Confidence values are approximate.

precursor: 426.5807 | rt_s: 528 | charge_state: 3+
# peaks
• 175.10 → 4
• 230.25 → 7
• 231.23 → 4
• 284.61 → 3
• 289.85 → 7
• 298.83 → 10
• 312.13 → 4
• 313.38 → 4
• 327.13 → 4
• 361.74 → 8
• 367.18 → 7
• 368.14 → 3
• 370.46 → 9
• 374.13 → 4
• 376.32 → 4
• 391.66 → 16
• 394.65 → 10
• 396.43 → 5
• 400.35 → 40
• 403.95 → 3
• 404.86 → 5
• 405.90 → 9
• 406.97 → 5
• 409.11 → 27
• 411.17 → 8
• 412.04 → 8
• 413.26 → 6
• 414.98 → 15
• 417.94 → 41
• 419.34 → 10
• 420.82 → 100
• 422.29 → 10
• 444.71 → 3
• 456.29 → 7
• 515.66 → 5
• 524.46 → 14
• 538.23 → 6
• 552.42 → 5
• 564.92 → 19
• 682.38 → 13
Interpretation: (tmt)-HTQGSLLHR (near certain)
Molecular formula: C52[13C]4H93N18[15N]O15
Precursor mass error: -0.0 ppm
Intensity explained: 36%
Protein: Coronin-7 (Coro7, Q9D2V7)
Taxon: Mus musculus
Residues the ladder does not order: none
Assigned peaks: 175.10 y1 | 312.13 y2 | 313.38 y5(2+) | 327.13 b4(2+) | 361.74 b5-18(2+) | 367.18 b1 | 405.90 y7(2+) | 420.82 parent-18(3+) | 456.29 y8(2+) | 538.23 y4 | 552.42 b8(2+) | 682.38 y6

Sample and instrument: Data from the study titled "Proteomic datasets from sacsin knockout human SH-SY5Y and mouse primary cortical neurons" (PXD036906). The sample originates from Mus musculus. The study asks how loss of sacsin, the protein mutated in the inherited cerebellar ataxia ARSACS, causes cellular deficits. Sacsin knockout and wild type human SH-SY5Y cells and mouse primary cortical neurons were profiled by proteome, phosphoproteome, kinome and surfaceome analyses. The single run here is a TMT-multiplexed primary neuron proteome search result that combines both genotypes. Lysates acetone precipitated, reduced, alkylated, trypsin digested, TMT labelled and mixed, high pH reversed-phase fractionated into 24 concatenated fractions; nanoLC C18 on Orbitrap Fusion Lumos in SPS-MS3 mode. The protein sample was treated with trypsin for digestion. Fragmentation was done with CID. Expect fragment mass errors of up to 0.5 m/z.